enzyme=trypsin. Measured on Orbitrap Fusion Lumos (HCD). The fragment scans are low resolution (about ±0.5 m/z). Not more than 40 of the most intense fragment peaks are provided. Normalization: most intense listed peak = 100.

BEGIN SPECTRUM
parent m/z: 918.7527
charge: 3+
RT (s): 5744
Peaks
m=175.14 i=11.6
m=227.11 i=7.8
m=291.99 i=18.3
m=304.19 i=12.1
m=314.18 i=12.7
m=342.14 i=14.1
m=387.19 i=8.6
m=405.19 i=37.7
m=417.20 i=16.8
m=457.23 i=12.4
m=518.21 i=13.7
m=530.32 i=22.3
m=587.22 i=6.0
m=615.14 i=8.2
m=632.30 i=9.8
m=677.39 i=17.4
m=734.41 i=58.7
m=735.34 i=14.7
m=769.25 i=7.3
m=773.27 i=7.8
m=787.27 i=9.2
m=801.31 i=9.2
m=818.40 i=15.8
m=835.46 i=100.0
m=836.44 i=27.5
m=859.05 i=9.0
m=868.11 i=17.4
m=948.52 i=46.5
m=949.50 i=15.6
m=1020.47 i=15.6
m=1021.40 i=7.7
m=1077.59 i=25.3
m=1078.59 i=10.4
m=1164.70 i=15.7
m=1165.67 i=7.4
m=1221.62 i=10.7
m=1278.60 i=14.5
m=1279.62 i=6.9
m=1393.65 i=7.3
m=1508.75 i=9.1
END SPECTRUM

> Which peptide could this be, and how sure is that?
MC(+57.02)LLNWSDPEDDGGSEITGFIIER, 0.99

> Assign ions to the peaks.
  175.14 y(1)
  291.99 b(2)
  304.19 y(2)
  387.19 b(3)-H2O
  405.19 b(3)
  417.20 y(3)
  518.21 b(4)
  530.32 y(4)
  632.30 b(5)
  677.39 y(5)
  734.41 y(6)
  735.34 y(6) 13C
  787.27 b(14)-H2O 2+ or b(14)-NH3 2+
  801.31 b(6)-NH3
  818.40 b(6)
  835.46 y(7)
  836.44 y(7) 13C
  859.05 y(16)-H2O 2+
  868.11 y(16) 2+
  948.52 y(8)
  949.50 y(8) 13C
  1020.47 b(8)
  1021.40 b(8) 13C
  1077.59 y(9)
  1078.59 y(9) 13C
  1164.70 y(10)
  1165.67 y(10) 13C
  1221.62 y(11)
  1278.60 y(12)
  1279.62 y(12) 13C
  1393.65 y(13)
  1508.75 y(14)

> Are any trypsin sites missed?
Missed cleavages: none.

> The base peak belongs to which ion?
m/z 835.46 is assigned as y(7), that is, the last 7 residues (TGFIIER), charge 1+.

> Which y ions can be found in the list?
y1, y2, y3, y4, y5, y6, y7, y8, y9, y10, y11, y12, y13, y14 and y16.